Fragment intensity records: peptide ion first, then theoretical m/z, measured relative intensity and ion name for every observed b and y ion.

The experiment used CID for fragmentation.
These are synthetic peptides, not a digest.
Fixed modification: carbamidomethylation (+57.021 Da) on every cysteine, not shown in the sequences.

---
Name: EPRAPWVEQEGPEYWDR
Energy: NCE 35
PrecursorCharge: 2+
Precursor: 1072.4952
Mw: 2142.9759
Mz: [383.204, 454.241, 476.225, 483.246, 547.275, 551.294, 639.289, 640.307, 688.833, 704.312, 737.373, 753.355, 768.331, 797.352, 834.886, 836.441, 845.878, 865.384, 881.397, 922.405, 927.926, 959.448, 965.484, 985.439, 1007.974, 1051.448, 1093.542, 1179.506, 1222.585, 1279.607, 1308.549, 1376.659, 1407.618, 1505.702, 1593.697, 1668.765, 1690.750, 1761.787, 1854.845, 1969.871]
rel_int: [1, 1, 1, 1, 1, 1, 3, 1, 1, 1, 1, 1, 1, 1, 1, 1, 1, 1, 1, 7, 1, 5, 1, 1, 100, 1, 2, 3, 2, 1, 1, 1, 1, 1, 1, 1, 1, 1, 1, 2]
annotation: ["b3", "b4", "y3", "b8^2", "b9^2", "b5", "y4", "b11^2", "b12^2", "y11^2", "b6", "b13^2", "y5", "y12^2", "b14^2", "b7", "y13^2", "y6", "y14^2", "y7", "b15^2", "y15^2", "b8", "b16^2", "y16^2", "y8", "b9", "y9", "b10", "b11", "y10", "b12", "y11", "b13", "y12", "b14", "y13", "y14", "b15", "b16"]

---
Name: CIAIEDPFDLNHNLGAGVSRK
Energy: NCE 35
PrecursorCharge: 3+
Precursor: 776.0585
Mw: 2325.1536
Mz: [245.161, 274.122, 303.214, 309.190, 337.701, 345.159, 390.246, 394.243, 451.264, 458.243, 489.314, 546.336, 587.286, 633.357, 674.394, 690.871, 702.313, 713.327, 764.405, 787.478, 799.365, 812.931, 826.891, 855.401, 901.521, 919.431, 934.966, 946.434, 1012.481, 1027.027, 1038.580, 1061.461, 1083.569, 1090.531, 1152.623, 1174.545, 1265.707, 1288.588, 1380.734, 1425.647, 1624.855, 1652.774]
rel_int: [1, 6, 1, 1, 1, 11, 1, 1, 1, 4, 1, 1, 3, 3, 2, 2, 6, 2, 7, 1, 1, 30, 1, 1, 1, 1, 45, 2, 1, 100, 1, 1, 2, 2, 1, 1, 1, 1, 1, 1, 1, 1]
annotation: ["y4^2", "b2", "y2", "y6^2", "y7^2", "b3", "y3", "y8^2", "y9^2", "b4", "y4", "y5", "b5", "y12^2", "y7", "y13^2", "b6", "b12^2", "y14^2", "y8", "b7", "y15^2", "b14^2", "b15^2", "y9", "b17^2", "y17^2", "b8", "b19^2", "y19^2", "y10", "b9", "y20^2", "b20^2", "y11", "b10", "y12", "b11", "y13", "b12", "y15", "b14"]

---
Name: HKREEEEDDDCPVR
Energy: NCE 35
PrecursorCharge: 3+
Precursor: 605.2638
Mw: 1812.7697
Mz: [175.119, 186.124, 211.635, 266.139, 266.161, 274.187, 276.156, 340.677, 371.240, 381.166, 405.199, 422.262, 438.679, 469.720, 503.201, 527.233, 531.271, 551.305, 567.722, 584.747, 632.243, 642.260, 646.298, 680.347, 722.276, 761.325, 770.802, 774.815, 809.390, 820.336, 838.863, 876.352, 938.433, 1005.394, 1053.460, 1134.437, 1168.487, 1263.479, 1283.513, 1392.522, 1443.544]
rel_int: [3, 1, 1, 5, 5, 2, 2, 11, 22, 1, 22, 1, 1, 31, 1, 57, 100, 2, 1, 37, 1, 97, 36, 4, 29, 37, 5, 35, 4, 22, 61, 22, 3, 10, 1, 3, 1, 1, 2, 1, 1]
annotation: ["y1", "y3^2", "b3^2", "y4^2", "b2", "y2", "b4^2", "b5^2", "y3", "y6^2", "b6^2", "b3", "y7^2", "b7^2", "y8^2", "b8^2", "y4", "b4", "y9^2", "b9^2", "y10^2", "b10^2", "y5", "b5", "b11^2", "y6", "b12^2", "y12^2", "b6", "b13^2", "y13^2", "y7", "b7", "y8", "b8", "y9", "b9", "y10", "b10", "y11", "b11"]

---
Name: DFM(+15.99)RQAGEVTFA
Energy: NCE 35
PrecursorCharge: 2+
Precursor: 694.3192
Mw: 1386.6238
Mz: [237.123, 263.103, 338.171, 383.171, 410.138, 437.239, 476.203, 525.737, 563.271, 566.239, 566.282, 576.261, 623.304, 636.806, 649.795, 765.335, 822.356, 822.399, 951.399, 978.500, 1050.467, 1125.536, 1151.515, 1272.604, 1298.583]
rel_int: [20, 1, 20, 1, 2, 17, 3, 15, 6, 8, 8, 63, 14, 10, 100, 22, 7, 7, 44, 4, 64, 1, 40, 1, 1]
annotation: ["y2", "b2", "y3", "b6^2", "b3", "y4", "b8^2", "b9^2", "y10^2", "b4", "y5", "b10^2", "y6", "y11^2", "b11^2", "b6", "b7", "y8", "b8", "y9", "b9", "y10", "b10", "y11", "b11"]

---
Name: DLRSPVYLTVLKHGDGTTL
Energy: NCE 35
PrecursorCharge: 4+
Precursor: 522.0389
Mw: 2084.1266
Mz: [193.113, 229.118, 233.150, 236.629, 285.156, 314.507, 334.690, 347.529, 350.667, 381.212, 385.219, 391.219, 414.714, 416.222, 418.907, 462.610, 471.256, 472.251, 472.764, 473.261, 508.296, 520.790, 523.287, 527.303, 538.635, 563.267, 567.645, 569.304, 571.314, 572.822, 618.335, 619.679, 627.856, 629.364, 657.374, 668.373, 693.411, 700.326, 709.388, 758.922, 790.451, 807.448, 828.421, 831.436, 847.965, 876.476, 926.999, 941.505, 944.520, 1040.573, 1045.568, 1144.636, 1257.720]
rel_int: [1, 4, 2, 1, 12, 1, 22, 1, 1, 1, 1, 2, 1, 13, 3, 3, 3, 9, 9, 35, 8, 1, 1, 1, 1, 1, 2, 1, 15, 3, 14, 34, 17, 8, 4, 19, 1, 6, 100, 2, 1, 1, 1, 3, 1, 1, 1, 1, 1, 1, 1, 1, 1]
annotation: ["b3^2", "b2", "y2", "b4^2", "b5^2", "y9^3", "b6^2", "y10^3", "y7^2", "y11^3", "b3", "y4", "y8^2", "b7^2", "y12^3", "b12^3", "y9^2", "b4", "b8^2", "y13^3", "b13^3", "y10^2", "b9^2", "b14^3", "y15^3", "y6", "y16^3", "b5", "y11^2", "b10^2", "b17^3", "y17^3", "y12^2", "b11^2", "y18^3", "b6", "b12^2", "y7", "y13^2", "y14^2", "b14^2", "y15^2", "y8", "b7", "b15^2", "b16^2", "b17^2", "y9", "b8", "y10", "b9", "b10", "b11"]

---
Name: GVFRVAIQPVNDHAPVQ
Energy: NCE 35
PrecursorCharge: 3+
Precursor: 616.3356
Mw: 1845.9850
Mz: [246.145, 276.150, 280.171, 304.166, 315.690, 343.198, 372.232, 390.685, 414.235, 436.261, 440.220, 460.267, 484.787, 488.746, 534.322, 551.294, 552.775, 559.335, 591.343, 609.317, 630.372, 666.321, 694.370, 717.386, 743.456, 752.905, 772.421, 780.363, 801.431, 845.955, 850.965, 871.515, 879.432, 968.568, 976.485, 1067.636, 1104.543, 1217.627, 1296.706, 1433.765]
rel_int: [1, 1, 1, 1, 1, 2, 3, 1, 1, 19, 1, 1, 2, 18, 8, 1, 6, 1, 1, 1, 3, 1, 1, 1, 8, 7, 1, 5, 2, 1, 100, 9, 1, 1, 15, 1, 1, 1, 1, 1]
annotation: ["y2", "y5^2", "b5^2", "b3", "b6^2", "y3", "b7^2", "y7^2", "y4", "b8^2", "y8^2", "b4", "b9^2", "y9^2", "b10^2", "y5", "y10^2", "b5", "b11^2", "y11^2", "b6", "y6", "y13^2", "b13^2", "b7", "b14^2", "y14^2", "y7", "b15^2", "y15^2", "b16^2", "b8", "y8", "b9", "y9", "b10", "y10", "y11", "b12", "b13"]

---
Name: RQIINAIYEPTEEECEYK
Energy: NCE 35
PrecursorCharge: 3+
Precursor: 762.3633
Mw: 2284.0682
Mz: [285.167, 300.128, 310.176, 313.193, 348.711, 398.251, 405.253, 429.171, 439.219, 486.785, 493.692, 511.335, 544.216, 551.306, 592.742, 599.249, 625.378, 650.356, 657.264, 696.415, 714.878, 728.292, 738.795, 779.399, 795.337, 809.499, 830.856, 843.920, 857.335, 887.877, 923.936, 944.419, 972.562, 986.377, 988.457, 1000.961, 1064.991, 1087.425, 1101.605, 1184.478, 1299.706, 1313.520, 1476.583, 1557.791, 1589.668]
rel_int: [1, 1, 4, 1, 5, 2, 10, 1, 3, 22, 1, 3, 1, 40, 100, 10, 5, 4, 23, 20, 12, 8, 35, 5, 4, 50, 1, 13, 14, 1, 7, 1, 20, 6, 17, 1, 1, 4, 49, 53, 1, 12, 7, 1, 1]
annotation: ["b2", "y4^2", "y2", "b5^2", "b6^2", "b3", "b7^2", "y6^2", "y3", "b8^2", "y7^2", "b4", "y8^2", "b9^2", "y9^2", "y4", "b5", "b11^2", "y10^2", "b6", "b12^2", "y5", "y11^2", "b13^2", "y12^2", "b7", "y13^2", "b14^2", "y6", "y14^2", "b15^2", "y15^2", "b8", "y7", "b16^2", "y16^2", "y17^2", "y8", "b9", "y9", "b11", "y10", "y11", "b13", "y12"]